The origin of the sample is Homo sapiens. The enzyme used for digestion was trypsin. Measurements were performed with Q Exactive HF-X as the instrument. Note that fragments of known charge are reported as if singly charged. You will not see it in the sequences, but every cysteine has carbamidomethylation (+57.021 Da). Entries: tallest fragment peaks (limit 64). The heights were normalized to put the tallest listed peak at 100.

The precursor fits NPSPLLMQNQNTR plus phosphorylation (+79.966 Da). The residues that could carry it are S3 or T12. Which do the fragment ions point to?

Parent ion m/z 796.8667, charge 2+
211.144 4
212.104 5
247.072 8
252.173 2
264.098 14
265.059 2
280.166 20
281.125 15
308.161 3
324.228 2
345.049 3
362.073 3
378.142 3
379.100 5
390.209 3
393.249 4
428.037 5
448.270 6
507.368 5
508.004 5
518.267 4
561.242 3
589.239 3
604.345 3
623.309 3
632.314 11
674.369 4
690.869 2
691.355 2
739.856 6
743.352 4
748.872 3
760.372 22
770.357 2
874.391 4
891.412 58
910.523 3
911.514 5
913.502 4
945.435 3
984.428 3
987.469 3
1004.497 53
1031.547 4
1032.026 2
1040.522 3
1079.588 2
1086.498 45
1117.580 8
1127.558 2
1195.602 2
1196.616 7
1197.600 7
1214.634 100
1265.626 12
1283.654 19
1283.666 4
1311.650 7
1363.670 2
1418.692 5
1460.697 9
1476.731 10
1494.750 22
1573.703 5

S3 is the modified position, so the peptide reads NPS[Phospho]PLLMQNQNTR. There is a fit between y7 at 891.412, y8 at 1004.497 and y10 at 1214.634 and S3, and none between y7 at 891.412, y8 at 1004.497 and y10 at 1214.634 and T12.

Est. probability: 0.99
Assignments: 211.144 -> internal PL | 212.104 -> b2 | 265.059 -> internal PS[Phospho] | 281.125 -> b3-H3PO4 | 324.228 -> internal PLL | 362.073 -> b3-NH3 | 378.142 -> internal S[Phospho]PL | 379.100 -> b3 | 390.209 -> y3 | 518.267 -> y4 | 561.242 -> a5 | 589.239 -> b5 | 604.345 -> b6-H3PO4 | 632.314 -> y5 | 743.352 -> y6-NH3 | 760.372 -> y6 | 874.391 -> y7-NH3 | 891.412 -> y7 | 987.469 -> y8-NH3 | 1004.497 -> y8 | 1117.580 -> y9 | 1196.616 -> y10-H2O | 1197.600 -> y10-NH3 | 1214.634 -> y10 | 1283.654 -> y11-H3PO4